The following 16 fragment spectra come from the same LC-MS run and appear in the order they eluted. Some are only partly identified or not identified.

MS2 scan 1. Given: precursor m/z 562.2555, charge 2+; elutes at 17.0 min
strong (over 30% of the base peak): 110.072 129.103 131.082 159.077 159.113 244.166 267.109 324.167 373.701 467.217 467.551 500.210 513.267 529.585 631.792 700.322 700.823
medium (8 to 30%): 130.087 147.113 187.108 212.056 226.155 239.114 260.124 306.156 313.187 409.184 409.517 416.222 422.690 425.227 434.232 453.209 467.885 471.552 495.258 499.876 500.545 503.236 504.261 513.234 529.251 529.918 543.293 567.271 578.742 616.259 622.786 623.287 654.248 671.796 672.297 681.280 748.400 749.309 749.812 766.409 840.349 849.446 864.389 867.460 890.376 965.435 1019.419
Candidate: SATS[Phospho]TSSFKK (less likely); alternatively SATST[Phospho]SSFKK (less likely); alternatively SATSTS[Phospho]SFKK (less likely); alternatively SATSTSS[Phospho]FKK (less likely)
Ion assignments for the leading candidate: y1-H2O at 129.103 | y1-NH3 at 130.087 | a2 at 131.082 | y1 at 147.113 | b2 at 159.077 | b3 at 260.124 | y8-H3PO4²⁺ at 434.232 | parent-H3PO4²⁺ at 513.267 | y7-H3PO4 at 766.409 | y7 at 864.389 | y8-H3PO4 at 867.460 | y8 at 965.435

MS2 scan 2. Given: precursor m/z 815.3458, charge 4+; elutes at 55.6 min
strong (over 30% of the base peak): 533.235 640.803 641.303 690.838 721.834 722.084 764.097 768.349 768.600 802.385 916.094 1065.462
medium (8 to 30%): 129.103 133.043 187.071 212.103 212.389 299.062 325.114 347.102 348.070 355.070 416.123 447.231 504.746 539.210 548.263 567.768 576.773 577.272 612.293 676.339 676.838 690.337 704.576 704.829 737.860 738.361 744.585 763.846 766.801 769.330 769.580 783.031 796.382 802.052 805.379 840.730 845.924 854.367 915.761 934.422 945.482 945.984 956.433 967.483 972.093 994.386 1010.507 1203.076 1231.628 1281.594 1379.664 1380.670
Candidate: AN[Deamidated]C[Carbamidomethyl]S[Phospho]PEDPC[Carbamidomethyl]QETVSKPEVSKEATADQGSR (about even)
Ion assignments: imm. C(cam) at 133.043 | b2 at 187.071 | b3 at 347.102 | b4-H3PO4 at 416.123 | y4 at 447.231 | y14²⁺ at 737.860 | y14²⁺ M+1 at 738.361 | y22³⁺ at 802.052 | y8 at 805.379 | y25³⁺ at 915.761 | y9 at 934.422 | y18²⁺ at 945.482 | y18²⁺ M+1 at 945.984

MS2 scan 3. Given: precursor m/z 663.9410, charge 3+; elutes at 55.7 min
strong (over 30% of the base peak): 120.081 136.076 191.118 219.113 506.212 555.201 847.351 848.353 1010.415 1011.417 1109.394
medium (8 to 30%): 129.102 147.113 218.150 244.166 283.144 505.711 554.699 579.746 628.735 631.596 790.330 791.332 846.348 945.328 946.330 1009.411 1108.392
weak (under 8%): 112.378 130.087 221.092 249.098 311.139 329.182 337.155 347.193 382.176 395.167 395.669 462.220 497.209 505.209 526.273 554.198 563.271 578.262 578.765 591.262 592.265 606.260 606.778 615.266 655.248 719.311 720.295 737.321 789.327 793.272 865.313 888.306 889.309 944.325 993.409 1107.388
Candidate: QHLENDPGSN[Deamidated]EDT[Phospho]DIPK (about even)
Ion assignments: y1-H2O at 129.102 | y1-NH3 at 130.087 | y1 at 147.113 | y2 at 244.166 | b2-NH3 at 249.098 | y11-H3PO4²⁺ at 578.262 | y11-H3PO4²⁺ M+1 at 578.765 | b6-H2O at 719.311 | b6-NH3 at 720.295 | b6 at 737.321 | b15-NH3²⁺ at 865.313

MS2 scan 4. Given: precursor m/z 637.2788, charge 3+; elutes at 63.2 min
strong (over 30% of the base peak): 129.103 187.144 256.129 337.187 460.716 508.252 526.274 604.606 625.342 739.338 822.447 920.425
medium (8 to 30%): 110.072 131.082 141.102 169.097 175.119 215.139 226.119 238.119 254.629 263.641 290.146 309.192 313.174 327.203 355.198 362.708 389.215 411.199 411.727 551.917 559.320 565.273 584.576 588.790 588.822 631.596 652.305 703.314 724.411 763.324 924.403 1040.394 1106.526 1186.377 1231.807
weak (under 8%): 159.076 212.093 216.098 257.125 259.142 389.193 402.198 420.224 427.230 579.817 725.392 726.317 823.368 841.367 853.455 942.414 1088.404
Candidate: TLSQS[Phospho]SESGTLSSGPPGHT (less likely); alternatively TLS[Phospho]QSSESGTLSSGPPGHT (less likely); alternatively TLSQSS[Phospho]ESGTLSSGPPGHT (less likely); alternatively TLSQSSES[Phospho]GTLSSGPPGHT (less likely)
Protein's organism: Homo sapiens
Ion assignments for the leading candidate: imm. H at 110.072 | a2 at 187.144 | b2 at 215.139 | y5²⁺ at 254.629 | y2 at 257.125 | internal PPGH at 389.193 | y4 at 411.199 | y5 at 508.252 | y6 at 565.273 | parent-NH3³⁺ at 631.596 | y7 at 652.305 | y8 at 739.338 | b10-H2O at 1040.394

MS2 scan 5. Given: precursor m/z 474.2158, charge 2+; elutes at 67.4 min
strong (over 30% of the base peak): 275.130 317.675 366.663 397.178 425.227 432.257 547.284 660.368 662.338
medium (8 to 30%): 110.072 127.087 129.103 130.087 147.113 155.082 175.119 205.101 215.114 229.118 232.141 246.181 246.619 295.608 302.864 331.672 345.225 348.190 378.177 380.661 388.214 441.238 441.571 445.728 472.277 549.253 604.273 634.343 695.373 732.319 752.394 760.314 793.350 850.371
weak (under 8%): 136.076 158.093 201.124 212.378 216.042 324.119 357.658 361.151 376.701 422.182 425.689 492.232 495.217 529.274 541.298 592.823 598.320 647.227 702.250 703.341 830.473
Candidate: PGPGS[Phospho]PEVK (almost certain)
Modifications: phosphorylation on S5; Monoisotopic mass: 946.4161 Da; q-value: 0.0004; Protein's organism: Homo sapiens; Peptide ends: one end was not made by the enzyme; Residues the ladder does not order: P3-S5, P6-E7
Ion assignments: a2 at 127.087 | y1-H2O at 129.103 | y1-NH3 at 130.087 | y1 at 147.113 | b2 at 155.082 | y2 at 246.181 | y7-H3PO4²⁺ at 348.190 | y8-H3PO4²⁺ at 376.701 | b5-H3PO4 at 378.177 | y7²⁺ at 397.178 | parent-H3PO4²⁺ at 425.227 | y8²⁺ at 425.689 | y4 at 472.277 | y5-H3PO4 at 541.298 | y6-H3PO4 at 598.320 | b7-H3PO4 at 604.273 | y7-H3PO4 at 695.373 | b7 at 702.250 | b8-H3PO4 at 703.341 | y8-H3PO4 at 752.394 | y7 at 793.350 | y8 at 850.371

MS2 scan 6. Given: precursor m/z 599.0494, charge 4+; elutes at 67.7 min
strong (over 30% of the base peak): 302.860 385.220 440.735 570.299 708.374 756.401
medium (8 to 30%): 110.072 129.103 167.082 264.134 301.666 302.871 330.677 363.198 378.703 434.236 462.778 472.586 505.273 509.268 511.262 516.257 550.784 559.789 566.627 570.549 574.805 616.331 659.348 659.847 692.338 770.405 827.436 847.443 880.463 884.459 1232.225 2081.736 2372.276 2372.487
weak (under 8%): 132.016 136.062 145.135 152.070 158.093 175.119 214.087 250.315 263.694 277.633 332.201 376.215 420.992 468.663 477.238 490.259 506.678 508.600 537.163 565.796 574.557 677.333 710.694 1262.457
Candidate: AS[Phospho]RPLSASQPSLPHGAPGPAASTR (about even); alternatively ASRPLS[Phospho]ASQPSLPHGAPGPAASTR (less likely); alternatively ASRPLSAS[Phospho]QPSLPHGAPGPAASTR (less likely)
Protein's organism: Homo sapiens
Ion assignments for the leading candidate: imm. H at 110.072 | y1-NH3 at 158.093 | y1 at 175.119 | y6²⁺ at 301.666 | y3 at 363.198 | y8²⁺ at 378.703 | y4 at 434.236 | b9-H3PO4²⁺ at 440.735 | y15³⁺ at 472.586 | y5 at 505.273 | y11²⁺ at 511.262 | y12-H2O²⁺ at 550.784 | y12²⁺ at 559.789 | parent-H3PO4⁴⁺ at 574.557 | parent-H3PO4⁴⁺ M+1 at 574.805 | y13²⁺ at 616.331 | y7 at 659.348 | y14²⁺ at 659.847 | y15²⁺ at 708.374 | y8 at 756.401 | b16-H3PO4²⁺ at 770.405 | y9 at 827.436 | b18-H3PO4²⁺ at 847.443 | b9-H3PO4 at 880.463 | y10 at 884.459

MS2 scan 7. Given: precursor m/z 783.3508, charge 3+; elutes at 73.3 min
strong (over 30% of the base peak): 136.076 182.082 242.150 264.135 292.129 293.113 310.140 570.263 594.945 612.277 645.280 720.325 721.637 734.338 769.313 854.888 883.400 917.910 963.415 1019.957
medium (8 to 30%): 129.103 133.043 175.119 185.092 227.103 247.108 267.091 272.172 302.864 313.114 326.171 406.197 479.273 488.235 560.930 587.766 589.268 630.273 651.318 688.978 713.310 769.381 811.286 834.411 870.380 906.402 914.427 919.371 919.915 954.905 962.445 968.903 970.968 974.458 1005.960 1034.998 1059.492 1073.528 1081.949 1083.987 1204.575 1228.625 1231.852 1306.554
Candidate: DPDSSKT[Phospho]PPQRPPPQGC[Carbamidomethyl]LQY (about even); alternatively DPDS[Phospho]SKTPPQRPPPQGC[Carbamidomethyl]LQY (less likely); alternatively DPDSS[Phospho]KTPPQRPPPQGC[Carbamidomethyl]LQY (less likely)
Protein's organism: Homo sapiens
Ion assignments for the leading candidate: imm. C(cam) at 133.043 | imm. Y at 136.076 | y1 at 182.082 | a2 at 185.092 | y2-H2O at 292.129 | y2-NH3 at 293.113 | y2 at 310.140 | y3-NH3 at 406.197 | internal PPQR at 479.273 | b6 at 630.273 | b11²⁺ at 645.280 | b7-H3PO4 at 713.310 | y13²⁺ at 769.381 | b7 at 811.286 | b16-H3PO4²⁺ at 834.411 | b15²⁺ at 854.888 | b16²⁺ at 883.400 | b17-H3PO4²⁺ at 914.427 | b17-NH3²⁺ at 954.905 | y8 at 962.445 | b17²⁺ at 963.415 | b18-H3PO4²⁺ at 970.968 | b18²⁺ at 1019.957 | b19-H3PO4²⁺ at 1034.998 | y9 at 1059.492 | b19²⁺ at 1083.987

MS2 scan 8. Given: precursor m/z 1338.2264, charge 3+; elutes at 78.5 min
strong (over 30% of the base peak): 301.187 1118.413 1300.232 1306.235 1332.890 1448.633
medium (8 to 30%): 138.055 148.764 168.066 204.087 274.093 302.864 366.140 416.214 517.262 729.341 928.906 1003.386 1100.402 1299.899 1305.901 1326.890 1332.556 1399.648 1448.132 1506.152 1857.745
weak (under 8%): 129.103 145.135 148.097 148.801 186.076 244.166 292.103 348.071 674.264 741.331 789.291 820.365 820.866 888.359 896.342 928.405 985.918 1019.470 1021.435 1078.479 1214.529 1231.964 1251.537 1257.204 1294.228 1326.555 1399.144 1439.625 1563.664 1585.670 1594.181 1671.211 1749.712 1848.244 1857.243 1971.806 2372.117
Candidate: EDEKGDDVDDPENQNSALADT[Phospho]DASGGLTKESPDTN[Deamidated]GPK (highly likely)
Modifications: phosphorylation on T21 and deamidation on N35; Monoisotopic mass: 4011.6502 Da; Protein's organism: Homo sapiens; Residues the ladder does not order: E1-D6, P11-L18, T21-S31, P32-D33, P37-K38
Ion assignments: y1-H2O at 129.103 | y2 at 244.166 | y3 at 301.187 | y4 at 416.214 | y5 at 517.262 | b6 at 674.264 | y7 at 729.341 | b7 at 789.291 | b8 at 888.359 | y18²⁺ at 928.405 | y18²⁺ M+1 at 928.906 | y19²⁺ at 985.918 | b9 at 1003.386 | y20²⁺ at 1021.435 | b10-H2O at 1100.402 | b10 at 1118.413 | parent-NH3³⁺ at 1332.556 | parent-NH3³⁺ M+1 at 1332.890 | y28-H3PO4²⁺ at 1399.144 | y28-NH3²⁺ at 1439.625 | y28²⁺ at 1448.132 | y28²⁺ M+1 at 1448.633 | b35-NH3²⁺ at 1848.244 | b18 at 1971.806

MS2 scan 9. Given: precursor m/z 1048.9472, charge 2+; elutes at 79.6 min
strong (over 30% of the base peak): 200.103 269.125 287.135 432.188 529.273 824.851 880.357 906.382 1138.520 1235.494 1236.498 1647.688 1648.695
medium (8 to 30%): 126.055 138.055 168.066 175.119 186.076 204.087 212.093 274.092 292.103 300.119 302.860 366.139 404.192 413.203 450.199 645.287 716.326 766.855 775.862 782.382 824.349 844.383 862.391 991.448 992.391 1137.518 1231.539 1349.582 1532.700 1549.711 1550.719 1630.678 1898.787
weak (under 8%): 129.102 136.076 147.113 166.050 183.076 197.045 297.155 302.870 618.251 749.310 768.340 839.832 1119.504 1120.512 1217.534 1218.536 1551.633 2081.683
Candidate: AQSYPSDLPEEPSS[Phospho]PQER (more likely than not); alternatively AQSYPSDLPEEPS[Phospho]SPQER (less likely)
Protein's organism: Homo sapiens
Ion assignments for the leading candidate: imm. Y at 136.076 | y1 at 175.119 | b2-NH3 at 183.076 | b2 at 200.103 | b3-H2O at 269.125 | b3 at 287.135 | internal PSD at 300.119 | internal PSDL at 413.203 | b4-H2O at 432.188 | b4 at 450.199 | y4 at 529.273 | y10²⁺ at 618.251 | b7 at 749.310 | y7-H3PO4 at 782.382 | y14²⁺ at 824.349 | b8-H2O at 844.383 | b8 at 862.391 | y7 at 880.357 | y10-H3PO4 at 1137.518 | y10-H3PO4 M+1 at 1138.520 | b11 at 1217.534 | b11 M+1 at 1218.536 | y10 at 1235.494 | y10 M+1 at 1236.498 | y14-H3PO4 at 1549.711 | y14-NH3 at 1630.678 | y14 at 1647.688

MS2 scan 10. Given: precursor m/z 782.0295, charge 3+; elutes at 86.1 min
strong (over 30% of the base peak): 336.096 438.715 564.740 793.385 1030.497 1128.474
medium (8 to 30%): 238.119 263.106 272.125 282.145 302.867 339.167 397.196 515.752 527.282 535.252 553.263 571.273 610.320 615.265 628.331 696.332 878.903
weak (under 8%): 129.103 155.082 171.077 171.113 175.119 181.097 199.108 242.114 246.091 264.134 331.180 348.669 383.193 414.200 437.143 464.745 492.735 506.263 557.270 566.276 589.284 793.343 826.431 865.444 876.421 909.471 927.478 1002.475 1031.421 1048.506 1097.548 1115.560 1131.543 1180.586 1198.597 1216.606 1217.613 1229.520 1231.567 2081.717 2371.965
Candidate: TSTPTTPGSTAITPGT[Phospho]PPSYSSR (highly likely)
Modifications: phosphorylation on T16; Monoisotopic mass: 2343.0632 Da; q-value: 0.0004; Protein's organism: Homo sapiens; Peptide ends: one end was not made by the enzyme; Residues the ladder does not order: T1-T6, P7-A11, G15-T16, P18-S22
Ion assignments: internal PG at 155.082 | b2-H2O at 171.077 | internal TP-CO at 171.113 | y1 at 175.119 | internal TP-H2O at 181.097 | internal TP at 199.108 | internal PGS at 242.114 | internal PPS-H2O at 264.134 | b3-H2O at 272.125 | internal PPS at 282.145 | internal PGT[Phospho] at 336.096 | y6²⁺ at 348.669 | y7²⁺ at 397.196 | internal PGSTA at 414.200 | internal TPGT[Phospho] at 437.143 | y8-H3PO4²⁺ at 438.715 | y10-H3PO4²⁺ at 515.752 | internal PGSTAI at 527.282 | y10²⁺ at 564.740 | y11-H3PO4²⁺ at 566.276 | b6-H2O at 571.273 | b6 at 589.284 | y11²⁺ at 615.265 | y6 at 696.332 | y7 at 793.385 | y8-H3PO4 at 876.421 | b11 at 1002.475 | y10-H3PO4 at 1030.497 | y9 at 1031.421 | b12-H2O at 1097.548 | b12 at 1115.560 | y10 at 1128.474 | y11-H3PO4 at 1131.543 | b13-H2O at 1198.597 | b13 at 1216.606 | b13 M+1 at 1217.613 | y11 at 1229.520

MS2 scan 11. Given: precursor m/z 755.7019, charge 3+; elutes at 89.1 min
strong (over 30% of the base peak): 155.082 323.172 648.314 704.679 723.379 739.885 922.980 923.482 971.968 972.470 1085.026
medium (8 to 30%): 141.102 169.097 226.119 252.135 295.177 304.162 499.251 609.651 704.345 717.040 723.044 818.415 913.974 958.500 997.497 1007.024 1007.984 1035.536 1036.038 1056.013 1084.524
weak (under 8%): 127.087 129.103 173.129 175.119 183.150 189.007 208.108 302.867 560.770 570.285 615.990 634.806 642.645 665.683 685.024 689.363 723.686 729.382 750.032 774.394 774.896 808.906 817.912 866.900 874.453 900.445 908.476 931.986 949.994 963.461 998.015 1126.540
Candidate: PGPAPLSS[Phospho]PVREPPQLEEER (highly likely); alternatively PGPAPLS[Phospho]SPVREPPQLEEER (less likely)
Modifications: phosphorylation on S8; Monoisotopic mass: 2264.0838 Da; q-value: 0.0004; Protein's organism: Homo sapiens; Peptide ends: one end was not made by the enzyme; Residues the ladder does not order: P5-L6, S7-S8, P9-R11, P14-E18
Ion assignments for the leading candidate: a2 at 127.087 | internal PA-CO at 141.102 | b2 at 155.082 | internal PA at 169.097 | y1 at 175.119 | internal PQ at 226.119 | b3 at 252.135 | a4 at 295.177 | y2 at 304.162 | b4 at 323.172 | y8²⁺ at 499.251 | b11²⁺ at 570.285 | b12²⁺ at 634.806 | b8-H3PO4 at 689.363 | y18³⁺ at 704.345 | parent-H3PO4³⁺ at 723.044 | parent-H3PO4³⁺ M+1 at 723.379 | y12²⁺ at 739.885 | parent-NH3³⁺ at 750.032 | y13-H3PO4²⁺ at 774.394 | y13-H3PO4²⁺ M+1 at 774.896 | y14-H3PO4²⁺ at 817.912 | y14-H3PO4²⁺ M+1 at 818.415 | y14²⁺ at 866.900 | y15-H3PO4²⁺ at 874.453 | y7 at 900.445 | y16-H3PO4²⁺ at 922.980 | y16-H3PO4²⁺ M+1 at 923.482 | y17-H3PO4²⁺ at 958.500 | y16-NH3²⁺ at 963.461 | y16²⁺ at 971.968 | b18-H2O²⁺ at 972.470 | y8 at 997.497 | y18-H3PO4²⁺ at 1007.024 | y19-H3PO4²⁺ at 1035.536 | y19-H3PO4²⁺ M+1 at 1036.038 | y18²⁺ at 1056.013 | y19²⁺ at 1084.524 | y9 at 1126.540

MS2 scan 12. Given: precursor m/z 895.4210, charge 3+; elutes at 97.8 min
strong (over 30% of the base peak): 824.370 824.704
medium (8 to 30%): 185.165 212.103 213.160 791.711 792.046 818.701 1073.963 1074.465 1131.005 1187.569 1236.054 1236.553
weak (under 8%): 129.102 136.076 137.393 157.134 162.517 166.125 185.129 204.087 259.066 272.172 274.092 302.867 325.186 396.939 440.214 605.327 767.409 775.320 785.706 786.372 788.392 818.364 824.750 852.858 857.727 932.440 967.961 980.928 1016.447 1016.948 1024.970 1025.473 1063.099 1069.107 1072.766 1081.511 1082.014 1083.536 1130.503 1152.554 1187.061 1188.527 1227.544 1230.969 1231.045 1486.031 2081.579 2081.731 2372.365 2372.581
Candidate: IVPNIDAGSIISDTERS[Phospho]DDGKESGK with an M+1 precursor (less likely); alternatively IVPNIDAGSIIS[Phospho]DTERSDDGKESGK with an M+1 precursor (less likely); alternatively IVPNIDAGS[Phospho]IISDTERSDDGKESGK with an M+1 precursor (less likely); alternatively IVPNIDAGSIISDT[Phospho]ERSDDGKESGK with an M+1 precursor (less likely)
Protein's organism: Homo sapiens
Ion assignments for the leading candidate: y1-H2O at 129.102 | a2 at 185.165 | b2 at 213.160 | y6 at 605.327 | y23³⁺ at 824.370 | y23³⁺ M+1 at 824.704 | y18²⁺ at 980.928 | y19²⁺ at 1016.447 | y19²⁺ M+1 at 1016.948 | y20-H3PO4²⁺ at 1024.970 | y20-H3PO4²⁺ M+1 at 1025.473 | y20²⁺ at 1073.963 | y20²⁺ M+1 at 1074.465 | y21-H3PO4²⁺ at 1081.511 | y21-H3PO4²⁺ M+1 at 1082.014 | b21-H3PO4²⁺ at 1083.536 | y21²⁺ at 1130.503 | y21²⁺ M+1 at 1131.005 | y23-H3PO4²⁺ at 1187.061 | y23-H3PO4²⁺ M+1 at 1187.569 | b22-NH3²⁺ at 1188.527 | y23-NH3²⁺ at 1227.544 | y23²⁺ at 1236.054 | y23²⁺ M+1 at 1236.553

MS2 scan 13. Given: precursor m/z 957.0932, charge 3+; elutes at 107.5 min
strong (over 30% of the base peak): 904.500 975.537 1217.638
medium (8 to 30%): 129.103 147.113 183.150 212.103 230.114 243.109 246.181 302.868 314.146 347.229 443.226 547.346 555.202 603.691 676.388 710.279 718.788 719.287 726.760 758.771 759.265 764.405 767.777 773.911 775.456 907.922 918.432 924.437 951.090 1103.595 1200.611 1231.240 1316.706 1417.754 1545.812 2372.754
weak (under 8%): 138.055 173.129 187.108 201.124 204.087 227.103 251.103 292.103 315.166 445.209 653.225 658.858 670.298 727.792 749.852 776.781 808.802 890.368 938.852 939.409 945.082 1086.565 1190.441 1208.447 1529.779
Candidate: QDKSS[Phospho]GASSES[Phospho]VQTVNQAEVESLTVK with an M+1 precursor (less likely); alternatively QDKS[Phospho]SGASSES[Phospho]VQTVNQAEVESLTVK with an M+1 precursor (less likely); alternatively QDKS[Phospho]S[Phospho]GASSESVQTVNQAEVESLTVK with an M+1 precursor (less likely); alternatively QDKSS[Phospho]GASS[Phospho]ESVQTVNQAEVESLTVK with an M+1 precursor (less likely)
Ion assignments for the leading candidate: y1-H2O at 129.103 | y1 at 147.113 | internal TV-CO at 173.129 | internal TV at 201.124 | b4²⁺ at 230.114 | internal NQ at 243.109 | y2 at 246.181 | internal NQA at 314.146 | internal TVN at 315.166 | y3 at 347.229 | internal QTVN at 443.226 | y5 at 547.346 | b11-H2O²⁺ at 603.691 | b12-H2O²⁺ at 653.225 | y12²⁺ at 658.858 | y6 at 676.388 | b14-H3PO4²⁺ at 727.792 | y14-H2O²⁺ at 764.405 | b14-H2O²⁺ at 767.777 | y7 at 775.456 | b14²⁺ at 776.781 | y8 at 904.500 | b17-NH3²⁺ at 938.852 | parent-NH3³⁺ at 951.090 | y9 at 975.537 | y10-NH3 at 1086.565 | y10 at 1103.595 | y11-NH3 at 1200.611 | y11 at 1217.638 | y12 at 1316.706 | y13 at 1417.754 | y14 at 1545.812

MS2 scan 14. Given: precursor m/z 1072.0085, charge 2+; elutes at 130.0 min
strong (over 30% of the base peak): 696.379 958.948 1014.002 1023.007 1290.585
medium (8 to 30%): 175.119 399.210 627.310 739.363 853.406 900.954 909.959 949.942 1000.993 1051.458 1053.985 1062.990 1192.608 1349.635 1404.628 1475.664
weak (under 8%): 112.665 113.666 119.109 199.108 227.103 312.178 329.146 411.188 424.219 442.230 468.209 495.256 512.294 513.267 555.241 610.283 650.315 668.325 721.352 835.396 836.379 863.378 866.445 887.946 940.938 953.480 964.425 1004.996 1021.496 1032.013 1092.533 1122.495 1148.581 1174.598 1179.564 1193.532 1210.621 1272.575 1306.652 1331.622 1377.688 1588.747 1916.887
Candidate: PEPSGSIANPAASTS[Phospho]PSLSHR (highly likely)
Modifications: phosphorylation on S15; Monoisotopic mass: 2141.9743 Da; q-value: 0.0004; Protein's organism: Homo sapiens; Peptide ends: one end was not made by the enzyme; Residues the ladder does not order: P1-E2, P3-S4, P16-S17
Ion assignments: y1 at 175.119 | a2 at 199.108 | b2 at 227.103 | y2 at 312.178 | internal PSGS at 329.146 | y3 at 399.210 | b4 at 411.188 | internal PSGSI at 442.230 | b5 at 468.209 | y4 at 512.294 | internal PSGSIA at 513.267 | b6 at 555.241 | b7-H2O at 650.315 | b7 at 668.325 | y6 at 696.379 | b8-H2O at 721.352 | b8 at 739.363 | b9-H2O at 835.396 | b9-NH3 at 836.379 | b9 at 853.406 | y7 at 863.378 | y8-H3PO4 at 866.445 | y19-H3PO4²⁺ at 909.959 | y19-H2O²⁺ at 949.942 | y9-H3PO4 at 953.480 | y19²⁺ at 958.948 | y8 at 964.425 | b11 at 1021.496 | parent-H3PO4²⁺ at 1023.007 | y9 at 1051.458 | parent-H2O²⁺ at 1062.990 | b12 at 1092.533 | y10 at 1122.495 | b13 at 1179.564 | y12-H3PO4 at 1192.608 | y11 at 1193.532 | y12-H2O at 1272.575 | y12 at 1290.585 | y13-H3PO4 at 1306.652 | b15-H3PO4 at 1349.635 | y14-H3PO4 at 1377.688 | y13 at 1404.628 | y14 at 1475.664 | y15 at 1588.747 | y19 at 1916.887

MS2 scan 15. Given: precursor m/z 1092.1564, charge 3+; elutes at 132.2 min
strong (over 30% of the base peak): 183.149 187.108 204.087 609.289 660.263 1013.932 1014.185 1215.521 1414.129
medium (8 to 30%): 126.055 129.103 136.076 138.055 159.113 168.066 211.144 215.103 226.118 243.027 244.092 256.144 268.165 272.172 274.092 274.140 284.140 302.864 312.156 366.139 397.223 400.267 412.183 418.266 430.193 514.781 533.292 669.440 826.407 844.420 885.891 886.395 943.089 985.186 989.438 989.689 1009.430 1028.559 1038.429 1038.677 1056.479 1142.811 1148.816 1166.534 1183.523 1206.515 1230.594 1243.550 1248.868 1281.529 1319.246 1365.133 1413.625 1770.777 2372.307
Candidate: SVSSSPWLPQDGFDPS[Phospho]DYAEPM[Oxidation]DAVVKPR with an M+1 precursor (about even); alternatively SVSSSPWLPQDGFDPSDY[Phospho]AEPM[Oxidation]DAVVKPR with an M+1 precursor (about even)
Protein's organism: Homo sapiens
Ion assignments for the leading candidate: imm. Y at 136.076 | a2 at 159.113 | b2 at 187.108 | y2 at 272.172 | b3 at 274.140 | internal PWL at 397.223 | y3 at 400.267 | b5-H2O at 430.193 | y9²⁺ at 514.781 | internal PQDGFD at 660.263 | y6 at 669.440 | b8-H2O at 826.407 | b8 at 844.420 | y15²⁺ at 885.891 | y15²⁺ M+1 at 886.395 | y9 at 1028.559 | y21-CH4SO²⁺ at 1183.523 | y21-H2O²⁺ at 1206.515 | y21²⁺ at 1215.521 | y24²⁺ at 1413.625 | y24²⁺ M+1 at 1414.129 | y15 at 1770.777

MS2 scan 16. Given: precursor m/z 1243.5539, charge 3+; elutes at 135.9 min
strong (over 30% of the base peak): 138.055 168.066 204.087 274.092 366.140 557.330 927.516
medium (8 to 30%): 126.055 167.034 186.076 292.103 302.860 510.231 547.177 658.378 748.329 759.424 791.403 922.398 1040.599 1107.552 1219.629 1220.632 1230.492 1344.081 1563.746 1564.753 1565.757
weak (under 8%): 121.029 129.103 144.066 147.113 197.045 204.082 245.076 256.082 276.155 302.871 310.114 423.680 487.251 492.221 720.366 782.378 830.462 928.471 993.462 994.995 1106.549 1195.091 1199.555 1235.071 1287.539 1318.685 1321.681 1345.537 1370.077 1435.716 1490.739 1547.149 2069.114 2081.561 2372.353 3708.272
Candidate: GHDLSPLASDILT[Phospho]N[Deamidated]TSGSM[Oxidation]DEGDDYLPATTPALEK (about even); alternatively GHDLSPLASDILTNTS[Phospho]GSM[Oxidation]DEGDDYLPATTPALEK with an M+1 precursor (less likely); alternatively GHDLSPLASDILT[Phospho]NTSGSM[Oxidation]DEGDDYLPATTPALEK with an M+1 precursor (less likely); alternatively GHDLSPLASDILTNTSGS[Phospho]M[Oxidation]DEGDDYLPATTPALEK with an M+1 precursor (less likely)
Ion assignments for the leading candidate: y1-H2O at 129.103 | y1 at 147.113 | y2 at 276.155 | b3-H2O at 292.103 | b3 at 310.114 | b5-H2O at 492.221 | b5 at 510.231 | y5 at 557.330 | y6 at 658.378 | b7 at 720.366 | y7 at 759.424 | b8 at 791.403 | y8 at 830.462 | y9 at 927.516 | b10 at 993.462 | y10 at 1040.599 | b11 at 1106.549 | b11 M+1 at 1107.552 | b12 at 1219.629 | b12 M+1 at 1220.632 | y12 at 1318.685 | y14 at 1490.739

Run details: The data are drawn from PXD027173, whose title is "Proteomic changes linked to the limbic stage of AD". The biological material was derived from Homo sapiens. Sample details: material: brain tissue, entorhinal cortex; clinical group: Alzheimer's disease (Braak stage III-IV); extract: Fe(III)-IMAC phosphopeptide enrichment. Proteins were proteolysed with trypsin. The peptide ions were fragmented by HCD; the mass spectrometer was Q Exactive HF.